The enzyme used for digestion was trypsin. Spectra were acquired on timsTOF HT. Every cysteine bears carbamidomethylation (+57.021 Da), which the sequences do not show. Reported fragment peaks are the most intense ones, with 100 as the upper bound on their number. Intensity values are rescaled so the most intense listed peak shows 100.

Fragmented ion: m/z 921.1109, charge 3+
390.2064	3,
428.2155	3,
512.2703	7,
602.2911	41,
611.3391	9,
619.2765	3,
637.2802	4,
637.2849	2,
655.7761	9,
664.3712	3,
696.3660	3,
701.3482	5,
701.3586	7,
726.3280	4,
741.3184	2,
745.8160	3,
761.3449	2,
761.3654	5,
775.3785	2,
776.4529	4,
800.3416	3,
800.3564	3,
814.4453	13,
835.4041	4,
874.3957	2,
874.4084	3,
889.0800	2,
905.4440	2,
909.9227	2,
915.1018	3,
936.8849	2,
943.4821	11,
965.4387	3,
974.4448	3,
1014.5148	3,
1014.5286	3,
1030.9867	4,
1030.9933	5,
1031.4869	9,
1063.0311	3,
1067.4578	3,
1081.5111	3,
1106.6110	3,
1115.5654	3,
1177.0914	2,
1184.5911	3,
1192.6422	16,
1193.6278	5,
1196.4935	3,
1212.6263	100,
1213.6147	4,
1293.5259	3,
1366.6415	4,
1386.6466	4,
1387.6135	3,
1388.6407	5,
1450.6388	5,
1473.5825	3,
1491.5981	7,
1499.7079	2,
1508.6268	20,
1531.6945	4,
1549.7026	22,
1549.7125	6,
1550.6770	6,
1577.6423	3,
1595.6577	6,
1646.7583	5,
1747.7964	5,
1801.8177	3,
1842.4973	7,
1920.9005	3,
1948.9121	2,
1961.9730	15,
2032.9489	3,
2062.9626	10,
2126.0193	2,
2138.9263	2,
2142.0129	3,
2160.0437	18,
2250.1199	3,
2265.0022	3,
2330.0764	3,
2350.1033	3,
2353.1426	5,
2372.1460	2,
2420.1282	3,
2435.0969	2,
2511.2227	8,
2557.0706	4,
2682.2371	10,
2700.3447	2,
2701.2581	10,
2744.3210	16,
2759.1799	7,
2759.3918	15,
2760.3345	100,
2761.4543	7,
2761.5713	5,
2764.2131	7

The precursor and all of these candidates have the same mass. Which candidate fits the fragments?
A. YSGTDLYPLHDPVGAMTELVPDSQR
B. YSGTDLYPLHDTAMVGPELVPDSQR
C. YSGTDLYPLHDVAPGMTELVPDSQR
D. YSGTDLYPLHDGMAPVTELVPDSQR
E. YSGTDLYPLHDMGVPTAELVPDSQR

E; YSGTDLYPLHDMGVPTAELVPDSQR.

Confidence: 99%
Identified fragments: 390.2064 y3 | 512.2703 internal PTAEL | 602.2911 y5 | 611.3391 internal PTAELV | 619.2765 b6-H2O | 637.2849 b6 | 701.3586 y6 | 800.3416 b7 | 814.4453 y7 | 874.4084 b16++ | 909.9227 b17++ | 915.1018 p-H2O+++ | 943.4821 y8 | 965.4387 b18-H2O++ | 974.4448 b18++ | 1014.5148 y9 | 1030.9867 b19++ | 1031.4869 b19++ 13C | 1063.0311 y19++ | 1115.5654 y10 | 1177.0914 y21++ | 1212.6263 y11 | 1450.6388 b13 | 1531.6945 b14-H2O | 1549.7026 b14 | 1646.7583 b15 | 1747.7964 b16 | 1961.9730 y18 | 2142.0129 b20-H2O | 2160.0437 b20 | 2353.1426 y21 | 2372.1460 b22 | 2511.2227 y23